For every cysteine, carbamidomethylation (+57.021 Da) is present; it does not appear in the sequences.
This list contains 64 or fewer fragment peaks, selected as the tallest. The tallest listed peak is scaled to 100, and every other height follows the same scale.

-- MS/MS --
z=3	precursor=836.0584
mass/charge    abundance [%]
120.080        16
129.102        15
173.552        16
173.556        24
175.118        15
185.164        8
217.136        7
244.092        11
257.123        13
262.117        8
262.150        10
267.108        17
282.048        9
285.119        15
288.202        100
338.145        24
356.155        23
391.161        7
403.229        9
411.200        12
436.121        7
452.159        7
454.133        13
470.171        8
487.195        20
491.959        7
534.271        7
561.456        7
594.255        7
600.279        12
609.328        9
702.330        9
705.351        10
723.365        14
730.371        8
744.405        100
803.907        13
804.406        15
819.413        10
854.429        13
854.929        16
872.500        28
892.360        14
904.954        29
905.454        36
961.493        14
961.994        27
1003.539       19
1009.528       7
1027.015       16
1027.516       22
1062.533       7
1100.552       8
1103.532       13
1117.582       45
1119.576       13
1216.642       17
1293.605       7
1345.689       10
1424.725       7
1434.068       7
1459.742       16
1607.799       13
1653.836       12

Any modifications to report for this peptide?
Yes, the peptide carries phosphorylation on S2.

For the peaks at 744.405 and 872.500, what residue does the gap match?
Difference 128.095, in line with lysine (K) (residue mass 128.095).

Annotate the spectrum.
175.118  y1
288.202  y2
403.229  y3
534.271  y4
744.405  y6
872.500  y7
1003.539  y8
1117.582  y9
1216.642  y10
1345.689  y11
1459.742  y12
730.371  y12++
803.907  y13++
854.429  y14++
904.954  y15++
961.493  y16++
1027.015  y17++
1062.533  y18++
282.048  b2
454.133  b4
1100.552  y9-NH3
285.119  b3-H3PO4
356.155  b4-H3PO4
436.121  b4-H2O
487.195  b5-H3PO4
600.279  b6-H3PO4
244.092  NE internal
262.117  FN internal
391.161  FNE internal
120.080  imm(F)
804.406  y13++ isotope
854.929  y14++ isotope
905.454  y15++ isotope
961.994  y16++ isotope
1027.516  y17++ isotope

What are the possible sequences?
NS[Phospho]TAMLTTFNEVNMKPIMDLR, 98%

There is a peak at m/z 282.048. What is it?
m/z 282.048 is b2: the first 2 residues (NS), charge 1+.